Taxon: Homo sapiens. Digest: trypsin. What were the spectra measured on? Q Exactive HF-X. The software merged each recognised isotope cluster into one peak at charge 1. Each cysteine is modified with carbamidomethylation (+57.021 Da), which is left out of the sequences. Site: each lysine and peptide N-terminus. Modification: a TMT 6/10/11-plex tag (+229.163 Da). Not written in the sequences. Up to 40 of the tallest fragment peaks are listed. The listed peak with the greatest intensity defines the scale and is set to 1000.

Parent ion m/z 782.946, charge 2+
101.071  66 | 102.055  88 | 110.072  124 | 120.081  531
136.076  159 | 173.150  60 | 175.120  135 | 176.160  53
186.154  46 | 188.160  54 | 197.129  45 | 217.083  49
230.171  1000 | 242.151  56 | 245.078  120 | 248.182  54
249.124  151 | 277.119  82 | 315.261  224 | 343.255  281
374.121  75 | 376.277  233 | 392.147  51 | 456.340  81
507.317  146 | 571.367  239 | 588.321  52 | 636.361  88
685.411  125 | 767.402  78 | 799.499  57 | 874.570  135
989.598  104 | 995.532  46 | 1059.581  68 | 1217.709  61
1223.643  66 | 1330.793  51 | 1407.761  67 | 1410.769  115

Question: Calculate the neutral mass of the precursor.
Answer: Multiplying (m/z − 1.00728) by 2 gives a neutral mass of 1563.877 Da.

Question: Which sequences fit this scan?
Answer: ILDNLMEMK
How sure: 99%
Alternative assignments: none close

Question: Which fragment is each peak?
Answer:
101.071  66 ? | 102.055  88 E immonium | 110.072  124 ? | 120.081  531 ?
136.076  159 ? | 173.150  60 ? | 175.120  135 ? | 176.160  53 ?
186.154  46 ? | 188.160  54 ? | 197.129  45 ? | 217.083  49 ?
230.171  1000 cleaved tag | 242.151  56 ? | 245.078  120 ? | 248.182  54 ?
249.124  151 ? | 277.119  82 ? | 315.261  224 a1 | 343.255  281 b1
374.121  75 ? | 376.277  233 y1 | 392.147  51 ? | 456.340  81 b2
507.317  146 y2 | 571.367  239 b3 | 588.321  52 ? | 636.361  88 y3
685.411  125 b4 | 767.402  78 y4 | 799.499  57 ? | 874.570  135 ?
989.598  104 ? | 995.532  46 ? | 1059.581  68 ? | 1217.709  61 ?
1223.643  66 ? | 1330.793  51 ? | 1407.761  67 ? | 1410.769  115 ?

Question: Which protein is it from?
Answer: Sec1 family domain-containing protein 1 (SCFD1, Q8WVM8), residues 550 to 558.